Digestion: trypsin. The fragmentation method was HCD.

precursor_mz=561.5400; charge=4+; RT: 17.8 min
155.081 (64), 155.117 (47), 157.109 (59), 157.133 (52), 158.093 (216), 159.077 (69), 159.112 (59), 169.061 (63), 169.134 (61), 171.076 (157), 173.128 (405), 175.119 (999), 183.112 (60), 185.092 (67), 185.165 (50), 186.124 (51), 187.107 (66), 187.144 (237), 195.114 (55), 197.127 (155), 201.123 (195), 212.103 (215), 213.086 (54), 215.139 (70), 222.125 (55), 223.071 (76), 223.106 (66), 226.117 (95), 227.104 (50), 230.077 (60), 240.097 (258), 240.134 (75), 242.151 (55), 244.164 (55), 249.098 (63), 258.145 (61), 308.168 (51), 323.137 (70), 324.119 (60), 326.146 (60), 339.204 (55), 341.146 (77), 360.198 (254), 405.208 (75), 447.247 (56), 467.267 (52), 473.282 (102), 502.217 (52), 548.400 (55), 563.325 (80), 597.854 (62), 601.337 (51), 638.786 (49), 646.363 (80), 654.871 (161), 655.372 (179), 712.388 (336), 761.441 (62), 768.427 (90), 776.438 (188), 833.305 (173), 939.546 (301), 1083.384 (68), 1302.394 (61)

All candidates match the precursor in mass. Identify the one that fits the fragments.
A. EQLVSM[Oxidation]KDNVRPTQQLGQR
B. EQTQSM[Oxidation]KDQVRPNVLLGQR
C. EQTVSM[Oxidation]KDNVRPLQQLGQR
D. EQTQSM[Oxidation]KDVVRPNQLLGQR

EQTVSM[Oxidation]KDNVRPLQQLGQR, listed as C. Number of matched b and y ions: 4 for A, 3 for B, 9 for C and 3 for D.

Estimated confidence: probable
Peak identities: y1 at 175.119 | y3 at 360.198 | y4 at 473.282 | y5 at 601.337 | y8 at 939.546 | y10++ at 597.854 | y11++ at 654.871 | y12++ at 712.388 | y13++ at 776.438 | y1-H2O at 157.109 | y1-NH3 at 158.093 | y11-NH3++ at 646.363 | b2-H2O at 240.097 | b3-H2O at 341.146 | int. VS-CO at 159.112 | int. TV-CO at 173.128 | int. TV-H2O at 183.112 | int. VS at 187.107 | int. TV at 201.123 | int. DN at 230.077 | int. LQ at 242.151 | int. PLQ at 339.204 | y11++ M+1 at 655.372